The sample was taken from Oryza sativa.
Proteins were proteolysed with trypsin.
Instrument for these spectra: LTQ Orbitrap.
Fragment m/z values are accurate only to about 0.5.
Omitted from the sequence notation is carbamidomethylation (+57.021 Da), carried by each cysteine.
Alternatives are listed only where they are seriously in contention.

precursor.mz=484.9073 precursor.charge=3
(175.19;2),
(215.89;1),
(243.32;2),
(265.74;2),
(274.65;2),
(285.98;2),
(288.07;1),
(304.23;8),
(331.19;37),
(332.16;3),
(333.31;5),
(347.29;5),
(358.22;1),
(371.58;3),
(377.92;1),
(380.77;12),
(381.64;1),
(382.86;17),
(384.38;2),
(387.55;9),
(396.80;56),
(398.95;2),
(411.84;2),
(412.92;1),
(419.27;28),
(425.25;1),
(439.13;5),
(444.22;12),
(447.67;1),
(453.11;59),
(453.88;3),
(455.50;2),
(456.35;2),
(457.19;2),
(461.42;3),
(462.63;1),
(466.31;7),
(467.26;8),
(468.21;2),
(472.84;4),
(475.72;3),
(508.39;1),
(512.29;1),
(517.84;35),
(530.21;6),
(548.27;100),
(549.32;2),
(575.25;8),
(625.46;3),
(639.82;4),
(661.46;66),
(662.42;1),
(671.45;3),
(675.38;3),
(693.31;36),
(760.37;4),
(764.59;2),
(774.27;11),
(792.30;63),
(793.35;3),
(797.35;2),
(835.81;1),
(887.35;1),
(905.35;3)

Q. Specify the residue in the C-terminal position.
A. R (arginine).

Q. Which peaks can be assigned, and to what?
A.
ion	m/z
y4²⁺	274.65
y2	304.23
y5²⁺	331.19
b5²⁺	347.29
y6²⁺	380.77
b6-H2O²⁺	387.55
b6²⁺	396.80
y3	419.27
b7-H2O²⁺	444.22
b7²⁺	453.11
b8²⁺	517.84
y4	548.27
y4+i	549.32
b10²⁺	639.82
y5	661.46
y5+i	662.42
b5-H2O	675.38
b5	693.31
y6	760.37
b6-H2O	774.27
b6	792.30
b6+i	793.35

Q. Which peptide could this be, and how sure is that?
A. ERPFYVIEDER, probability 99%

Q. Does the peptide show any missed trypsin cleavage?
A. No, none.

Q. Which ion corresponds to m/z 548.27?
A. What appears at m/z 548.27 is y4, namely the last 4 residues (EDER), charge 1+.